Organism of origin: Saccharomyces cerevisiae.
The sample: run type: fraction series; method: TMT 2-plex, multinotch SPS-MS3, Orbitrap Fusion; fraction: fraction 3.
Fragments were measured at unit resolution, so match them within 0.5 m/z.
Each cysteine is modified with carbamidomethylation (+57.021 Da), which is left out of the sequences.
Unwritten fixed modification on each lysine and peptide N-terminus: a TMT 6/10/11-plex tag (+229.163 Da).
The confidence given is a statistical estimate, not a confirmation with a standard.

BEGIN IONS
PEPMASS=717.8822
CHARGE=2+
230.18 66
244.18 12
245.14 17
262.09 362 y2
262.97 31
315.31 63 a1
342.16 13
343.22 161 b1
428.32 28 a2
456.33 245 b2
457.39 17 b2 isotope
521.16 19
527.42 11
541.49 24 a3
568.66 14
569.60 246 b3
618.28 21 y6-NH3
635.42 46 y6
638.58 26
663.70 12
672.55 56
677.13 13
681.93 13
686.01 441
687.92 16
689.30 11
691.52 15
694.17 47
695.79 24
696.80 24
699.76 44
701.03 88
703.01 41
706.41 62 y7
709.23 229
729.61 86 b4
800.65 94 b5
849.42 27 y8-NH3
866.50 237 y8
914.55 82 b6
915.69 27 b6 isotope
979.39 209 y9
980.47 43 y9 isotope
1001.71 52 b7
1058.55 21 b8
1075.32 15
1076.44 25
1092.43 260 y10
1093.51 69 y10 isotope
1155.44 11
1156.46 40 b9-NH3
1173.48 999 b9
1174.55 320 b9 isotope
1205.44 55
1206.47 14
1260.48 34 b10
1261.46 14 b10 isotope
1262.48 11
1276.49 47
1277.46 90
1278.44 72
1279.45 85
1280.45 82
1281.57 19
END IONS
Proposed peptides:
1. LLICANSGDSR, 0.99
Modifications: only the fixed ones | Intensity explained: 68% | Neutral mass: 1433.750 Da | Stretches of unproven order: none